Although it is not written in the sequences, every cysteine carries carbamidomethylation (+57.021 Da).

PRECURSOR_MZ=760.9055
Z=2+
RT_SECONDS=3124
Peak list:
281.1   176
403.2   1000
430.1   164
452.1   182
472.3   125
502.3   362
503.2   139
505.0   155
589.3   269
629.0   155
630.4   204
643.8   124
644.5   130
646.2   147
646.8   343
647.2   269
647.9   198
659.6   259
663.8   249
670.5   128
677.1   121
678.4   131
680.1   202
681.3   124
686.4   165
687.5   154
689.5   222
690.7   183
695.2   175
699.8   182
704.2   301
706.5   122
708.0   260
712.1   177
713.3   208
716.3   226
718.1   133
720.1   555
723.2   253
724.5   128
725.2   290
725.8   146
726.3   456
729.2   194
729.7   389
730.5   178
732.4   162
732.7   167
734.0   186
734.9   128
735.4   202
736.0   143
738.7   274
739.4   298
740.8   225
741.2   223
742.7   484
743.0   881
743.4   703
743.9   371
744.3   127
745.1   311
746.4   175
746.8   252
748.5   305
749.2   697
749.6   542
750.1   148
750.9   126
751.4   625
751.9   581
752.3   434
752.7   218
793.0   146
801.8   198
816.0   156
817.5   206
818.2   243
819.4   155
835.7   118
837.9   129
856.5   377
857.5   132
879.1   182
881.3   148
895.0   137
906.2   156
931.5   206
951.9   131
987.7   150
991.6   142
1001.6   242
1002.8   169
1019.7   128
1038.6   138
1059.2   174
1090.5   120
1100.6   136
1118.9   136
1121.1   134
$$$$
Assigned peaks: 502.3 y4 | 589.3 y5 +S | 817.5 y7 +DL | 403.2 y3 or b4 | 704.2 b7 or y13(2+) | 1100.6 b11-H2O or y10-H2O | 751.9 prec-H2O(2+) | 503.2 y4+i
Matches:
#1 ITTSSTLDLSVPMR, probability 0.90
Chemical formula: C64H113N17O23S | Monoisotopic mass: 1519.7916 Da | Share of listed intensity explained: 13% | Bond coverage: 3 of 13 | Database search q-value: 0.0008 | Stretches of unproven order: I1-L7, D8-L9, V11-R14

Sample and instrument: The analysed material came from Arabidopsis thaliana. The sample: strain: Col-0; material: seedlings; time: 12 days growth; extract: Strep-Tactin affinity purification of TST-AGO1 complexes. Proteins were cut into peptides with trypsin. Precursors were fragmented using CID; instrument: Orbitrap Fusion. Low-resolution MS/MS; allow 0.5 m/z on fragment masses.